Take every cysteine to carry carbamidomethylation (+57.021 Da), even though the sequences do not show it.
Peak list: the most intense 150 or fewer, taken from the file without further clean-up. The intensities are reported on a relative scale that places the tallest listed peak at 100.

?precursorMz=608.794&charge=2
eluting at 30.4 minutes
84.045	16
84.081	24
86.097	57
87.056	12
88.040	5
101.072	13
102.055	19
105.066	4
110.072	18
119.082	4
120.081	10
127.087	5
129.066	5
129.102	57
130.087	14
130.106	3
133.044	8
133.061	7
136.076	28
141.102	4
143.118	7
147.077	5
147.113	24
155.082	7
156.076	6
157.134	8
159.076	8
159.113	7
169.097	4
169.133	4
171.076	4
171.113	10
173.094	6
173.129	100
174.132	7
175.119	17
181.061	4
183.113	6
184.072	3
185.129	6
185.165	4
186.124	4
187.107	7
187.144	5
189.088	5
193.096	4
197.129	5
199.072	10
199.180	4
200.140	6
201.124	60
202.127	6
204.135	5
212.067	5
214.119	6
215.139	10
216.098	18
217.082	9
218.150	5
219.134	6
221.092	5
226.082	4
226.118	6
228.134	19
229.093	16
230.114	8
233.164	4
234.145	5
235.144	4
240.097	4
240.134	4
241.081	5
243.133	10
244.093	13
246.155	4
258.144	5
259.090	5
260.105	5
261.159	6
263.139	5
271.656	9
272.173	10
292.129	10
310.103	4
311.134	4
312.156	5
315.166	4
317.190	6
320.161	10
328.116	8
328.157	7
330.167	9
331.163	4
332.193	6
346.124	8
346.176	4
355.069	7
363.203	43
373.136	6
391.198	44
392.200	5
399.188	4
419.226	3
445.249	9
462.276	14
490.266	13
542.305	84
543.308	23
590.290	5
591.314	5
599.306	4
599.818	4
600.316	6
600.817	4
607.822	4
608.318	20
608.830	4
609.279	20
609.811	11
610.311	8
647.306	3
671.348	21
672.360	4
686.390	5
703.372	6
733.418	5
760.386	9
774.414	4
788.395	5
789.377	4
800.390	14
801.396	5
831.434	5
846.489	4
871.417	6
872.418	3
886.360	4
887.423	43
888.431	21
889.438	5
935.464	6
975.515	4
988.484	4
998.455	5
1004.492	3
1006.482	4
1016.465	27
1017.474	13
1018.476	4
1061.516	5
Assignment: SLESEEPGAAAR
Assignment confidence: 0.99
Lower-ranked matches: n/a
Mods: none
Formula: C49H81N15O21
Calculated mass: 1215.5731 Da
Cleavages seen: 9 of 11
Source protein: Ankyrin repeat protein 3 (GL50803_0093294, A0A644F8Z4)
Peak identities: 84.045 (imm. E-H2O), 86.097 (imm. L/I), 102.055 (imm. E), 173.129 (a2), 174.132 (a2 iso1), 175.119 (y1), 183.113 (b2-H2O), 201.124 (b2), 202.127 (b2 iso1), 214.119 (int AAA), 226.118 (int PGA), 246.155 (y2), 263.139 (y6-NH3++), 271.656 (y6++), 312.156 (b3-H2O), 317.190 (y3), 328.116 (int ESE-H2O), 330.167 (b3), 346.124 (int ESE), 399.188 (b4-H2O), 445.249 (y5), 542.305 (y6), 543.308 (y6 iso1), 671.348 (y7), 800.390 (y8), 801.396 (y8 iso1), 887.423 (y9), 888.431 (y9 iso1), 889.438 (y9 iso2), 998.455 (y10-H2O), 1016.465 (y10), 1017.474 (y10 iso1), 1018.476 (y10 iso2)

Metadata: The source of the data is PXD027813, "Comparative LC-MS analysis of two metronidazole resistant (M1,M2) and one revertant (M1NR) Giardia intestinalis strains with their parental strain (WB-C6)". Origin (species): Giardia lamblia ATCC 50803. Conditions of this sample: material: trophozoite cells; medium: TYI-S-33; strain: WB-C6; genotype: parental, metronidazole sensitive. The protease here was trypsin. The instrument in this experiment was Q Exactive Plus; ions were fragmented by HCD.